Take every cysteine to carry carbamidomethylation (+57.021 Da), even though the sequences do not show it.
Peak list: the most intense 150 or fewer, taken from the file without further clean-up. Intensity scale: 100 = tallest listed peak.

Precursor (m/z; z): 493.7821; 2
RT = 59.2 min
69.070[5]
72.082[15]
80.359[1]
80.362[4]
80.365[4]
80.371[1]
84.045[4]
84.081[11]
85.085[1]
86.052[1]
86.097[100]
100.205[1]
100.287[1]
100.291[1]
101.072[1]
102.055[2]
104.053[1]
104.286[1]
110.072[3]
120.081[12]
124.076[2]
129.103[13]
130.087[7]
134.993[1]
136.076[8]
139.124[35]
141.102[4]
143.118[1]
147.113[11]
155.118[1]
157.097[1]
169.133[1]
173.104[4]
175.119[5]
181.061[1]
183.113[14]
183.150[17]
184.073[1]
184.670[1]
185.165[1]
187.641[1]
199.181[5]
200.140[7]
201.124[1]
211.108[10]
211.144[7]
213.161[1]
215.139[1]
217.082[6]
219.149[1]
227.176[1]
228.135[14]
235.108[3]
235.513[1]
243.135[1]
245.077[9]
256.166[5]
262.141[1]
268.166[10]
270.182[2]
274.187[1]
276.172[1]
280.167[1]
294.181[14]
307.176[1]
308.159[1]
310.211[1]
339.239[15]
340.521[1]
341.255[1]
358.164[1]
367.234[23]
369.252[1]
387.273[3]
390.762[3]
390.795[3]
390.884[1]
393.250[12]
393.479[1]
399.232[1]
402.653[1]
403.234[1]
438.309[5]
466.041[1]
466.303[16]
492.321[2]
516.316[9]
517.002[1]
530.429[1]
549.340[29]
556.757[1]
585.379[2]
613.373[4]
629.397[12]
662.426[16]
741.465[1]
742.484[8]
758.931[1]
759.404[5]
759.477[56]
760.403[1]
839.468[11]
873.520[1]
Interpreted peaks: 175.119 y1, 274.187 y2, 387.273 y3, 516.316 y4, 629.397 y5, 742.484 y6, 245.077 b2, 358.164 b3, 217.082 a2, 72.082 imm(V), 84.045 imm(E-H2O), 86.097 imm(L/I), 102.055 imm(E)
Peptide: DELLELVR
Chance of being right: 95%
Modified residues: none
Molecular formula: C43H75N11O15
Precursor error: +5.3 ppm
Bonds covered: 6 of 7
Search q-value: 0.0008
Measured neutral mass: 985.550 Da
Probable co-eluting peptide: INPLGVVFK (2+, m/z 493.81): 147.113 y1, 228.135 b2, 294.181 y2, 393.250 y3, 492.321 y4, 549.340 y5, 662.426 y6, 759.477 y7, 873.520 y8

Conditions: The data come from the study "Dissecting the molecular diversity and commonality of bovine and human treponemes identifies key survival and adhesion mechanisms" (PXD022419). The sample: organism: Treponema phagedenis; material: cell pellet. Cleavage enzyme: trypsin. The data come from Q Exactive.